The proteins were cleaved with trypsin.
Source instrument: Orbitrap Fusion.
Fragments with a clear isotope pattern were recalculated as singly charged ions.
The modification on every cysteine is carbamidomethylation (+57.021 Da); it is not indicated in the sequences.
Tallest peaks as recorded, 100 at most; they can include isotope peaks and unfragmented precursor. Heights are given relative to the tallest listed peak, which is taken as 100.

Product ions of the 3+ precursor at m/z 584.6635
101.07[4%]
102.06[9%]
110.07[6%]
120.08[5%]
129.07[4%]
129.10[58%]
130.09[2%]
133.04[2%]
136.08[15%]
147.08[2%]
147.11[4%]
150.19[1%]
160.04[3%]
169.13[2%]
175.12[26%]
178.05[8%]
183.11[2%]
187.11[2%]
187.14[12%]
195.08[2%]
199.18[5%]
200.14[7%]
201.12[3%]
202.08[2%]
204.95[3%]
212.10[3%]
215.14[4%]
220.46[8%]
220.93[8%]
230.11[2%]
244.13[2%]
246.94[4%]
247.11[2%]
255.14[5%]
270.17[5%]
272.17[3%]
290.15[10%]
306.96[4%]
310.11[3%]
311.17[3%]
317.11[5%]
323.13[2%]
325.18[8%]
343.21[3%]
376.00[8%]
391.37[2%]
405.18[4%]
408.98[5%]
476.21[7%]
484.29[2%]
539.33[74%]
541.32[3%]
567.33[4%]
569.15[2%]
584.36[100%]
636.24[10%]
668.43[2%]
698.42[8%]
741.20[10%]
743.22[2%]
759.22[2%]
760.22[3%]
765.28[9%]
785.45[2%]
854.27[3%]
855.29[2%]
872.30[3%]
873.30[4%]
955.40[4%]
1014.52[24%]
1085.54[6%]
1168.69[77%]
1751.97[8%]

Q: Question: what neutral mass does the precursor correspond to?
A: In daltons, 1750.969, from (m/z − 1.00728) × 3.

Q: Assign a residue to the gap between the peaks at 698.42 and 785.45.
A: The spacing of 87.03 matches serine (S), whose residue mass is 87.03.

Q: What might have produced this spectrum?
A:
1) RVEVTISNDAKPVAPR, secure, 99%

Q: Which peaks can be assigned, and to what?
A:
m/z 102.06: imm(E)
m/z 120.08: b2-NH3++
m/z 175.12: y1
m/z 255.14: y2-NH3
m/z 270.17: y5++
m/z 272.17: y2
m/z 317.11: int. SND
m/z 343.21: y3
m/z 484.29: b4
m/z 539.33: y5
m/z 567.33: b5-H2O
m/z 698.42: b6
m/z 785.45: b7
m/z 1014.52: b9
m/z 1085.54: b10
m/z 1751.97: precursor

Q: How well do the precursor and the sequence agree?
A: From the calculated m/z, 584.6636, an error of -0.2 ppm follows.

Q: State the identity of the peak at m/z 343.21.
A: Peak m/z 343.21 -> y3: the last 3 residues (APR), charge 1+.

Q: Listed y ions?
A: y1, y2, y3 and y5.